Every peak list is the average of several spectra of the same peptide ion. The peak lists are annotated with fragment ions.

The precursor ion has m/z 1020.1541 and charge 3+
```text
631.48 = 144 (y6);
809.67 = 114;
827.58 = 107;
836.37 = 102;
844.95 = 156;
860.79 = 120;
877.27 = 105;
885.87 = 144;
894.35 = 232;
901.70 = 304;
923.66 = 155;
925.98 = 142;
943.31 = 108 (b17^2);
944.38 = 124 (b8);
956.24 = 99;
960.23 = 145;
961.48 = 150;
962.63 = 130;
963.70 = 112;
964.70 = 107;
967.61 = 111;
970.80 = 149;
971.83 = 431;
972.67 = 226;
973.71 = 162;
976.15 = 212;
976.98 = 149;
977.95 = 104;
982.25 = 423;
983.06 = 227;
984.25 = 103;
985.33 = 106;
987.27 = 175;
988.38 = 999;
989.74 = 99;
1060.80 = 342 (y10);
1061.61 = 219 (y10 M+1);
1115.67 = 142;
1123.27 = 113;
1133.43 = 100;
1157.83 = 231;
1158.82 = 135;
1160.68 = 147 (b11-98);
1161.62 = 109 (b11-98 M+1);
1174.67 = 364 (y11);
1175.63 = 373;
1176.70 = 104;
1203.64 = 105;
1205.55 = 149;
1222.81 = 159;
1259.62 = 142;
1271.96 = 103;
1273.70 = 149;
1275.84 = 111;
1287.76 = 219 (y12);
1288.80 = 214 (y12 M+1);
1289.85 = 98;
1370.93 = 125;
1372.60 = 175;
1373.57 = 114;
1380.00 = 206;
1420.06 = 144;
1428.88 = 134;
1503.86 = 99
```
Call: AFS[Phospho]KDNNSNSIIANSQINSNDILQSVGK
P(correct): 35%
Alternatives: AFSKDNNSNS[Phospho]IIANSQINSNDILQSVGK (confidence 20%); AFSKDNNS[Phospho]NSIIANSQINSNDILQSVGK (confidence 20%); AFSKDNNSNSIIANS[Phospho]QINSNDILQSVGK (confidence 15%)
Too few site-determining ions to place the modification firmly.

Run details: Organism of origin: Plasmodium falciparum. MS2 fragmentation method: CID. Low-resolution MS/MS; allow 0.5 m/z on fragment masses.